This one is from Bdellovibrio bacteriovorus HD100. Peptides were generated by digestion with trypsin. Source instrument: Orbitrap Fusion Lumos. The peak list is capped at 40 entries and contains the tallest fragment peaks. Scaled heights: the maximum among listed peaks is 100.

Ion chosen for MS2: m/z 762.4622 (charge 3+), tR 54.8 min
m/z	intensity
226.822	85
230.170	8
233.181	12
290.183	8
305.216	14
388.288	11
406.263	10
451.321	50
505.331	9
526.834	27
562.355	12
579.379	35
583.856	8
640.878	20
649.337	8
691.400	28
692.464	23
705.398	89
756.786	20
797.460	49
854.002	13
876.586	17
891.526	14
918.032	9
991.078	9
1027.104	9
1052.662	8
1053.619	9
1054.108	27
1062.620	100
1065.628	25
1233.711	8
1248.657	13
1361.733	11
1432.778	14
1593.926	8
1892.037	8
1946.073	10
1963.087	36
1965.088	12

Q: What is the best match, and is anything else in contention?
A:
  [TMTpro]-TVK[TMTpro]DNNEIALQK[TMTpro]	confident, 99%

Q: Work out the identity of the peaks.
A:
* 305.22 = tag ion
* 406.26 = b1
* 451.32 = y1
* 505.33 = b2
* 526.83 = b4²⁺
* 562.36 = y2-NH3
* 579.38 = y2
* 583.86 = b5²⁺
* 640.88 = b6²⁺
* 692.46 = y3
* 705.40 = b7²⁺
* 756.79 = p-NH3³⁺
* 797.46 = b9²⁺
* 854.00 = b10²⁺
* 876.59 = y5
* 918.03 = b11²⁺
* 1052.66 = b4
* 1233.71 = y8
* 1593.93 = b9

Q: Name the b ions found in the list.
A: b1, b2, b4, b5, b6, b7, b9, b10 and b11.

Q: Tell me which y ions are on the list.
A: y1, y2, y3, y5 and y8.